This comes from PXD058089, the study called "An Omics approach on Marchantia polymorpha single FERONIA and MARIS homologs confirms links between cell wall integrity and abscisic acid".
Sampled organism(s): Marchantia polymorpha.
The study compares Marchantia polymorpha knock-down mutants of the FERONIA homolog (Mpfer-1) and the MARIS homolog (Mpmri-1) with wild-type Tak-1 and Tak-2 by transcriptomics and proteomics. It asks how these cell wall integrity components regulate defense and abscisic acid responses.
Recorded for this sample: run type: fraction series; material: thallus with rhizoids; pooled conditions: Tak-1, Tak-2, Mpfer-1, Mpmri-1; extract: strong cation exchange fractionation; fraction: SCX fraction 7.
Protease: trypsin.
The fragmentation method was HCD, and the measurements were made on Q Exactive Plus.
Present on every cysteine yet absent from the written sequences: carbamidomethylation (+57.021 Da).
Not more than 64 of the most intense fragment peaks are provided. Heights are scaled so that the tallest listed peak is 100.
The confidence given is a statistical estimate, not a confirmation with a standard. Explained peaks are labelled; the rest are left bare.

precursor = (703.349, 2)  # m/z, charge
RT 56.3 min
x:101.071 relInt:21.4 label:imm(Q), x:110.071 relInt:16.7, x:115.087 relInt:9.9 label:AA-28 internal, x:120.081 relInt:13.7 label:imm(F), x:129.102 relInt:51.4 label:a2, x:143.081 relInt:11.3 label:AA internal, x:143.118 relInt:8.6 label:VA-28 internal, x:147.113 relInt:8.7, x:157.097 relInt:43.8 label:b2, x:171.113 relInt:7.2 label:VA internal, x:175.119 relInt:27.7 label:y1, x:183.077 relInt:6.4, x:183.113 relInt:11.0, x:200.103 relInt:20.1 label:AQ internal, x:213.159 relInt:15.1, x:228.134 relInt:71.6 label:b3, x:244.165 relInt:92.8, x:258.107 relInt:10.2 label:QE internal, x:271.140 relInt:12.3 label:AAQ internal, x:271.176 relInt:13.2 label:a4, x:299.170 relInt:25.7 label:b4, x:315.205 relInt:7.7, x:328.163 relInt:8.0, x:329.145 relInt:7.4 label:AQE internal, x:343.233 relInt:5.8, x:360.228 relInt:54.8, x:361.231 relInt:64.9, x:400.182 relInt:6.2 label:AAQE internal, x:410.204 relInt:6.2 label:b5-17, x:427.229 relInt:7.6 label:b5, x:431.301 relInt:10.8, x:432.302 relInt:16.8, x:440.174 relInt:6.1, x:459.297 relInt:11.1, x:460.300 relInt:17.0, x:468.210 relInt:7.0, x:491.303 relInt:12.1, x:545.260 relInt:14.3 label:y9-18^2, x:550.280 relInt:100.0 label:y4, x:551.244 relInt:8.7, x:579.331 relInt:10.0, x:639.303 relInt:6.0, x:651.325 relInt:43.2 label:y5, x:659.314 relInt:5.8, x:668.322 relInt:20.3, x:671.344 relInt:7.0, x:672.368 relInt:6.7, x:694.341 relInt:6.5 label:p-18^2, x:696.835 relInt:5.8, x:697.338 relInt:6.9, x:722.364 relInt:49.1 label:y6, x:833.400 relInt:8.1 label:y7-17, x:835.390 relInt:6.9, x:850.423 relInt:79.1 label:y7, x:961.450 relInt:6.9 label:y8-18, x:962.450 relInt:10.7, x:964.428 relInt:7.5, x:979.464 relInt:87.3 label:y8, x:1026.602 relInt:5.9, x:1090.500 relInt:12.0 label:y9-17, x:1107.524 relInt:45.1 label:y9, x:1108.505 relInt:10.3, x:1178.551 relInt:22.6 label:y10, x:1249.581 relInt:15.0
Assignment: GVAAQEQATPFMR (prob. 0.99)
Calculated mass: 1404.6820 Da
Bond coverage: 9 of 12
Protein match: Btz domain-containing protein (AXG93_4225s1220, A0A176WRT0)
Position in protein: 710-722
Taxon: Marchantia polymorpha
Residues whose order the peaks leave open: G1-V2, P10-M12